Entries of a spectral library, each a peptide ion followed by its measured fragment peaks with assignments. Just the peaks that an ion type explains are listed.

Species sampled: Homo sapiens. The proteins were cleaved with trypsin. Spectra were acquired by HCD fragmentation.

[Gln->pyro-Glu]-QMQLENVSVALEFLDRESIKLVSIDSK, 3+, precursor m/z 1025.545
productMz 371.138; intensity 100; id b3
productMz 101.071; intensity 18; id imm. Q
productMz 549.288; intensity 17; id y5
productMz 484.222; intensity 16; id b4
productMz 243.080; intensity 15; id b2
productMz 129.102; intensity 14; id y1-H2O
productMz 234.145; intensity 13; id y2
productMz 243.133; intensity 9; id internal LE
productMz 120.081; intensity 8; id imm. F
productMz 826.375; intensity 7; id b7
productMz 648.356; intensity 7; id y6
productMz 244.093; intensity 7; id internal EN
productMz 349.172; intensity 7; id y3
productMz 215.085; intensity 7; id a2
productMz 613.261; intensity 7; id b5
productMz 357.176; intensity 6; id internal LEN
productMz 456.228; intensity 6; id a4
productMz 260.106; intensity 6; id internal MQ
productMz 1125.124; intensity 6; id y20²⁺
productMz 761.442; intensity 5; id y7
productMz 147.113; intensity 5; id y1
productMz 173.128; intensity 5; id internal SI-CO
productMz 242.149; intensity 5; id internal QL
productMz 201.123; intensity 4; id internal SI
productMz 1032.075; intensity 4; id y18²⁺
productMz 258.144; intensity 4; id internal SVA
productMz 1231.679; intensity 4; id y22²⁺
productMz 187.107; intensity 4; id internal VS
productMz 215.139; intensity 4; id internal LE-CO
productMz 225.123; intensity 4; id internal LE-H2O
Probability: 0.99

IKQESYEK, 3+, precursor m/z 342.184
productMz 456.230; intensity 100; id y7²⁺
productMz 129.103; intensity 96; id y1-H2O
productMz 447.718; intensity 53; id y7-NH3²⁺
productMz 439.220; intensity 43; id y3
productMz 147.114; intensity 43; id y1
productMz 258.147; intensity 38; id y2-H2O
productMz 136.077; intensity 37; id imm. Y
productMz 783.358; intensity 33; id y6
productMz 766.334; intensity 30; id y6-NH3
productMz 526.255; intensity 29; id y4
productMz 130.087; intensity 28; id y1-NH3
productMz 276.158; intensity 24; id y2
productMz 655.299; intensity 24; id y5
productMz 447.226; intensity 21; id y7-H2O²⁺
productMz 765.346; intensity 20; id y6-H2O
productMz 637.292; intensity 12; id y5-H2O
productMz 257.161; intensity 9; id internal KQ
productMz 473.239; intensity 8; id internal KQES
productMz 383.177; intensity 6; id y6-H2O²⁺
productMz 293.115; intensity 6; id internal YE
productMz 258.111; intensity 6; id internal QE
productMz 265.120; intensity 6; id internal YE-CO
productMz 386.208; intensity 6; id internal KQE
productMz 370.249; intensity 5; id b3
productMz 242.188; intensity 5; id b2
Probability: 0.99

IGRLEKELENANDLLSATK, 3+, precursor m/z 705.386
productMz 406.230; intensity 100; id y4
productMz 129.102; intensity 99; id y1-H2O
productMz 569.341; intensity 89; id b5
productMz 248.161; intensity 75; id y2
productMz 147.113; intensity 67; id y1
productMz 826.480; intensity 65; id b7
productMz 404.738; intensity 64; id b7-H2O²⁺
productMz 741.882; intensity 61; id b13²⁺
productMz 861.469; intensity 52; id y8
productMz 519.315; intensity 49; id y5
productMz 697.441; intensity 47; id b6
productMz 413.743; intensity 47; id b7²⁺
productMz 130.086; intensity 46; id y1-NH3
productMz 932.506; intensity 43; id y9
productMz 534.805; intensity 42; id b9²⁺
productMz 215.139; intensity 41; id internal LE-CO
productMz 319.198; intensity 40; id y3
productMz 747.425; intensity 35; id y7
productMz 327.214; intensity 32; id b3
productMz 343.162; intensity 30; id internal NDL
productMz 632.399; intensity 30; id y6
productMz 1046.550; intensity 28; id y10
productMz 470.284; intensity 28; id b8²⁺
productMz 733.368; intensity 28; id b13-NH3²⁺
productMz 1068.597; intensity 28; id b9
productMz 243.134; intensity 27; id internal LE
productMz 808.468; intensity 27; id b7-H2O
productMz 102.055; intensity 25; id imm. E
productMz 230.150; intensity 23; id y2-H2O
productMz 939.569; intensity 23; id b8
productMz 541.349; intensity 21; id a5
Probability: 0.99